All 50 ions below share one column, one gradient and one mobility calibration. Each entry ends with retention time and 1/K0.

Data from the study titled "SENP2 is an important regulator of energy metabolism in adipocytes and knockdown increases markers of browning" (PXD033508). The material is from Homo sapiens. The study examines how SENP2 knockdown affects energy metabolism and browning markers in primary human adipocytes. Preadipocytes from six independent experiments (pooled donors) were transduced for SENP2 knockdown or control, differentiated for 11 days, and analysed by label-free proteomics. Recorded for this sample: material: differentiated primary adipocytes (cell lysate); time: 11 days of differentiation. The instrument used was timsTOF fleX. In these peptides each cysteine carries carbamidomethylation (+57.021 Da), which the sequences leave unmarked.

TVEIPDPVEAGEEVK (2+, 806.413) RT 36.4 min; 1/K0 = 1.005
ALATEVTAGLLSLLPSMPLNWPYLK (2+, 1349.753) RT 81.1 min; 1/K0 = 1.356
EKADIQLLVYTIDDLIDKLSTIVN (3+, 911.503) RT 82.0 min; 1/K0 = 0.980
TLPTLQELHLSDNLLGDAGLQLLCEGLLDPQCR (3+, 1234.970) RT 79.9 min; 1/K0 = 1.182
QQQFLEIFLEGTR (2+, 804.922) RT 74.6 min; 1/K0 = 1.002
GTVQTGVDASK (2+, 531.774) RT 4.7 min; 1/K0 = 0.820
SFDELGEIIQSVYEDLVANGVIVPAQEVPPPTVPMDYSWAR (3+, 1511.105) RT 82.0 min; 1/K0 = 1.234
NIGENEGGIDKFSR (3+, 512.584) RT 14.2 min; 1/K0 = 0.794
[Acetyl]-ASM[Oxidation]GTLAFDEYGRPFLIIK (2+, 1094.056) RT 71.4 min; 1/K0 = 1.259
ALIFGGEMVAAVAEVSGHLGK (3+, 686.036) RT 79.3 min; 1/K0 = 0.967
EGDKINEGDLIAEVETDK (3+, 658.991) RT 41.2 min; 1/K0 = 0.840
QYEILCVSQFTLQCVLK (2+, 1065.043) RT 79.1 min; 1/K0 = 1.268
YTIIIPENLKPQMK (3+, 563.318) RT 41.6 min; 1/K0 = 0.846
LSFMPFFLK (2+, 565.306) RT 79.0 min; 1/K0 = 0.857
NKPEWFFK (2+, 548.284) RT 32.6 min; 1/K0 = 0.866
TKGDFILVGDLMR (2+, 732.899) RT 52.2 min; 1/K0 = 1.005
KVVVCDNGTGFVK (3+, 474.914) RT 11.6 min; 1/K0 = 0.783
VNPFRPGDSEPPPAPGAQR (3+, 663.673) RT 16.3 min; 1/K0 = 0.828
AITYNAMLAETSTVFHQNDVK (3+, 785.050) RT 56.0 min; 1/K0 = 0.932
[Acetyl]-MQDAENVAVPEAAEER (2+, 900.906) RT 35.3 min; 1/K0 = 1.100
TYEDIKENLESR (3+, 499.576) RT 17.8 min; 1/K0 = 0.795
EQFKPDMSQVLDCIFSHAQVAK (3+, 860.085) RT 74.3 min; 1/K0 = 1.040
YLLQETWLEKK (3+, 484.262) RT 40.1 min; 1/K0 = 0.779
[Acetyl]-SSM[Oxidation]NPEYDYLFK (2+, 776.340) RT 51.5 min; 1/K0 = 0.997
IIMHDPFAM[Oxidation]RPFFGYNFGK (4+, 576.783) RT 55.4 min; 1/K0 = 0.852
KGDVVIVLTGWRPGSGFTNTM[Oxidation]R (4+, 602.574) RT 47.3 min; 1/K0 = 0.907
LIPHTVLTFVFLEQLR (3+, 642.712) RT 79.1 min; 1/K0 = 0.912
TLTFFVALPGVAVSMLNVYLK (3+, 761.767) RT 81.2 min; 1/K0 = 1.061
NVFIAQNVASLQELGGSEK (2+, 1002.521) RT 51.9 min; 1/K0 = 1.141
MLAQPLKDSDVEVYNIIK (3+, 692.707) RT 48.7 min; 1/K0 = 0.934
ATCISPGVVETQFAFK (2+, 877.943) RT 48.2 min; 1/K0 = 1.075
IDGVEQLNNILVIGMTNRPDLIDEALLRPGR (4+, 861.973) RT 79.1 min; 1/K0 = 1.046
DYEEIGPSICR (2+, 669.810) RT 24.5 min; 1/K0 = 0.918
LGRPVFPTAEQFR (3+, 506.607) RT 31.8 min; 1/K0 = 0.778
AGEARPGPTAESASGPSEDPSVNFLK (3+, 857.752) RT 29.2 min; 1/K0 = 0.941
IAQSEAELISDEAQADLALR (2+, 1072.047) RT 58.2 min; 1/K0 = 1.187
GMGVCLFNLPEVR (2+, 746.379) RT 62.8 min; 1/K0 = 0.959
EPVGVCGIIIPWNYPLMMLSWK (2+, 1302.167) RT 80.8 min; 1/K0 = 1.322
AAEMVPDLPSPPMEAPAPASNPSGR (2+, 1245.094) RT 44.3 min; 1/K0 = 1.257
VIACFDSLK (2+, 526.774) RT 29.8 min; 1/K0 = 0.851
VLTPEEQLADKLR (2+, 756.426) RT 35.8 min; 1/K0 = 1.051
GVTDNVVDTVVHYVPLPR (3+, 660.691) RT 67.8 min; 1/K0 = 0.916
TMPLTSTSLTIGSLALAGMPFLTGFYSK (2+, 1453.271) RT 80.8 min; 1/K0 = 1.421
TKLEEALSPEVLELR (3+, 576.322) RT 47.1 min; 1/K0 = 0.796
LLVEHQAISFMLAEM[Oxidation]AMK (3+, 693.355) RT 75.4 min; 1/K0 = 0.941
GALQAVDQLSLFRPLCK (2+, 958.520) RT 59.9 min; 1/K0 = 1.168
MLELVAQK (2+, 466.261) RT 23.1 min; 1/K0 = 0.799
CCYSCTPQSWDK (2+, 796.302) RT 17.3 min; 1/K0 = 0.978
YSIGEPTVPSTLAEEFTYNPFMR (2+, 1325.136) RT 79.2 min; 1/K0 = 1.325
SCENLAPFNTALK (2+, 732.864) RT 34.8 min; 1/K0 = 0.965